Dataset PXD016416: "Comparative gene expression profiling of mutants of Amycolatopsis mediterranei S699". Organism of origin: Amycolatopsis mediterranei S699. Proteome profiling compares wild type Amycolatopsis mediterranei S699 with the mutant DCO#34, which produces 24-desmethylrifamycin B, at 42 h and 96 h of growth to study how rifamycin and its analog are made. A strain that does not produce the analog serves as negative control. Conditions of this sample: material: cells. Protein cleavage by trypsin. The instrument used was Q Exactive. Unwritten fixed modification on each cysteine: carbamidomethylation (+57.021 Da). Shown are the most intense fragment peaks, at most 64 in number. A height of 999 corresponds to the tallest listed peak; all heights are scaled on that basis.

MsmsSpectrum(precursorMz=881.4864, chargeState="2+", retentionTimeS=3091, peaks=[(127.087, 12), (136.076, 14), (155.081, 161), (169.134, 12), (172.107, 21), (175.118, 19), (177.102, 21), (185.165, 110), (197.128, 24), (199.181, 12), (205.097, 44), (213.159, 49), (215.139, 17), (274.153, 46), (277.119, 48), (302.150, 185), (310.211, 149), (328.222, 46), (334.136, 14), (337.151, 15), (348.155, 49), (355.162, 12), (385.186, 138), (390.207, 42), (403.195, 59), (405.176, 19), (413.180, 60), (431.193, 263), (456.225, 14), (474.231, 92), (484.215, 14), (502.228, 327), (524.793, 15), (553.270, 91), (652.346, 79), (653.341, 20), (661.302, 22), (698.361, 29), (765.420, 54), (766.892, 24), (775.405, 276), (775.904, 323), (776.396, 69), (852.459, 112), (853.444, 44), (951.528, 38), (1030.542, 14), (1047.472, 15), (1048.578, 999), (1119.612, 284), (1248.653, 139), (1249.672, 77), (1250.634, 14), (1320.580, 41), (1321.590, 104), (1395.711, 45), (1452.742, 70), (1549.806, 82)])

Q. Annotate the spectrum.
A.
175.118 → y1
390.207 → y3
553.270 → y4
652.346 → y5
765.420 → y6
852.459 → y7
951.528 → y8
1048.578 → y9
524.793 → y9²⁺
1119.612 → y10
1248.653 → y11
1395.711 → y12
698.361 → y12²⁺
1452.742 → y13
1549.806 → y14
775.405 → y14²⁺
213.159 → b2
310.211 → b3
766.892 → y14-NH3²⁺
185.165 → a2
127.087 → int(PG-CO)
155.081 → int(PG)
169.134 → int(VP-CO)
177.102 → int(GF-CO)
197.128 → int(VP)
205.097 → int(GF)
277.119 → int(FE)
302.150 → int(PGF)
334.136 → int(GFE)
348.155 → int(FEA)
405.176 → int(GFEA)
431.193 → int(PGFE)
502.228 → int(PGFEA)
136.076 → immonium Y
775.904 → y14²⁺ 13C

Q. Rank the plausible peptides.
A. {"LVPGFEAPVSLVYSQR": "fairly high, 90%"}

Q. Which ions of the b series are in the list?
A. b2 and b3.

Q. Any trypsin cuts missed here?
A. No.